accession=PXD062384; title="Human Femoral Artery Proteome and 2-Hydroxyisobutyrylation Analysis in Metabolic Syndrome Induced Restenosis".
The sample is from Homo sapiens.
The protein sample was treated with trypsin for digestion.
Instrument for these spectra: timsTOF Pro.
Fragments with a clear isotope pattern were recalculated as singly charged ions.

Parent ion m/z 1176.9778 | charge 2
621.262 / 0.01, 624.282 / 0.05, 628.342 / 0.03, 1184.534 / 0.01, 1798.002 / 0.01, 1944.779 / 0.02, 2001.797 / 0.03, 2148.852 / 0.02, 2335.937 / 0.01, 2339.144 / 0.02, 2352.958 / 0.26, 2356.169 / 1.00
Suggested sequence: GFFGPDC[+57.0215]TQC[+57.0215]PGGFSNPC[+57.0215]YGK [good]
Modified residues: carbamidomethylation on C7, carbamidomethylation on C10 and carbamidomethylation on C18
Theoretical neutral mass: 2351.9398 Da
Mass error: +0.5 ppm
Backbone bonds with an ion: 5 of 20
Taxon: Homo sapiens
Residues the ladder does not order: G1-F2, P5-D6, C7-N16, P17-K21
Annotated peaks: 2352.958 (prec); 624.282 (y5); 2001.797 (y18); 1944.779 (y17); 2148.852 (y19); 621.262 (b6)